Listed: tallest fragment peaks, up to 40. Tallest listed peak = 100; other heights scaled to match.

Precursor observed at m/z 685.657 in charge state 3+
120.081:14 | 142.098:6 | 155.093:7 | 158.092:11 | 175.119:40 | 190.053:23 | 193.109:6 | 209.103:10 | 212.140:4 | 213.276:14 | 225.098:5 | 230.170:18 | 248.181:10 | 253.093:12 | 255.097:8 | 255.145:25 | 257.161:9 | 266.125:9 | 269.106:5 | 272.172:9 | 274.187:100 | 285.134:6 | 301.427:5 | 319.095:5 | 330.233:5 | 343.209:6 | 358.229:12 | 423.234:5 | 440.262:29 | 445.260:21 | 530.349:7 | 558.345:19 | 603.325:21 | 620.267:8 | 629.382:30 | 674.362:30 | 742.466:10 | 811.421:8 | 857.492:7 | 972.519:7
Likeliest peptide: (+42.01)-M(+15.99)ELDHMTTGGLHAYPAPR (very likely, 90%)
PTMs: acetylation on the N-terminus and oxidation on M1
Elemental formula: C88H135N25O28S2
Calculated mass: 2053.9350 Da
Backbone bonds with an ion: 9 of 17
Source protein: Activity-regulated cytoskeleton-associated protein (Arc, Q9WV31)
Residues: 1-18
Neutral mass: 2053.949 Da
Stretches of unproven order: L3-L11
Marked peaks:
120.081:14 "?" | 142.098:6 "?" | 155.093:7 "?" | 158.092:11 "y1-NH3" | 175.119:40 "y1" | 190.053:23 "b1" | 193.109:6 "?" | 209.103:10 "?" | 212.140:4 "?" | 213.276:14 "?" | 225.098:5 "?" | 230.170:18 "?" | 248.181:10 "?" | 253.093:12 "?" | 255.097:8 "b2-CH4SO" | 255.145:25 "y2-NH3" | 257.161:9 "?" | 266.125:9 "?" | 269.106:5 "?" | 272.172:9 "y2" | 274.187:100 "?" | 285.134:6 "?" | 301.427:5 "?" | 319.095:5 "b2" | 330.233:5 "?" | 343.209:6 "y3" | 358.229:12 "?" | 423.234:5 "y4-NH3" | 440.262:29 "y4" | 445.260:21 "?" | 530.349:7 "?" | 558.345:19 "?" | 603.325:21 "y5" | 620.267:8 "b5-CH4SO" | 629.382:30 "?" | 674.362:30 "y6" | 742.466:10 "?" | 811.421:8 "y7" | 857.492:7 "?" | 972.519:7 "?"

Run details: Sample from Mus musculus. Sample conditions: run type: fraction series; material: hippocampus; time: 12 months of age; extract: RIPA-insoluble fraction (8 M urea, 2% SDS); tmt mix: wild type and N40K transgenic; fraction: 30. Proteins were subjected to digestion with trypsin. The instrument in this experiment was Q Exactive HF; ions were fragmented by HCD.